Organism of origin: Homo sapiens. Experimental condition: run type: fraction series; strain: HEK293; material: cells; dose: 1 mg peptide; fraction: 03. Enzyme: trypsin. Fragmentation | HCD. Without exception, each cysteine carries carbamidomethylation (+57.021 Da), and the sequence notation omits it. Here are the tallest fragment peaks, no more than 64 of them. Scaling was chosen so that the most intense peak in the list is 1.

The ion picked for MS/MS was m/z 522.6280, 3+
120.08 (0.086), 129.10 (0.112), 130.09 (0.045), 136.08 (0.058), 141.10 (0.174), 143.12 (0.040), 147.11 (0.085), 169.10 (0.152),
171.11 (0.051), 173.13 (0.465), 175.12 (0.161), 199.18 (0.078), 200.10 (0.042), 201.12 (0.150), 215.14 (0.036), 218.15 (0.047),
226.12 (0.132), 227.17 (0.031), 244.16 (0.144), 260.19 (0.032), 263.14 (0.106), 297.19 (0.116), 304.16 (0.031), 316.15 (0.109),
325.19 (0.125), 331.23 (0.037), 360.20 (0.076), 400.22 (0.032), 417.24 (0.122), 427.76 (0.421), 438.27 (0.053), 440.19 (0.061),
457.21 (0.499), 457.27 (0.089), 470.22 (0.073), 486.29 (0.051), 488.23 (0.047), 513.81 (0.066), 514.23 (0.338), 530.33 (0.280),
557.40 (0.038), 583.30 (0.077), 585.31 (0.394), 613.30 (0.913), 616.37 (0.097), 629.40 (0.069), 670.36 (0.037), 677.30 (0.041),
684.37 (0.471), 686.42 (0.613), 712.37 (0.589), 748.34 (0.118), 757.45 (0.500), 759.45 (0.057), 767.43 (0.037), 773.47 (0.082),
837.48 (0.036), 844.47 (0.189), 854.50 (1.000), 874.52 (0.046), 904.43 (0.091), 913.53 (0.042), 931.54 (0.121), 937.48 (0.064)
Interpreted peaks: 175.12 y1 | 304.16 y2 | 417.24 y3 | 530.33 y4 | 629.40 y5 | 686.42 y6 | 757.45 y7 | 854.50 y8 | 427.76 y8²⁺ | 457.21 b5 | 514.23 b6 | 613.30 b7 | 712.37 b8 | 937.48 b11 | 400.22 y3-NH3 | 837.48 y8-NH3 | 440.19 b5-NH3 | 585.31 a7 | 684.37 a8 | 141.10 int(PA-CO) | 169.10 int(PA) | 199.18 int(IL-CO) | 226.12 int(PAG) | 227.17 int(IL) | 325.19 int(VPAG) | 438.27 int(PAGVI)
Peptide matches: {"RGAGN(+0.98)GVVPAGVILER": 0.99}
Molecular formula: C67H116N22O21
Calculated mass: 1564.8685 Da
Error: -4.1 ppm
Backbone bonds with an ion: 11 of 15
Protein match: Mediator of DNA damage checkpoint protein 1 (MDC1, Q14676)
Location: 276-291
Neutral mass: 1564.862 Da
Order taken from the database: R1-N5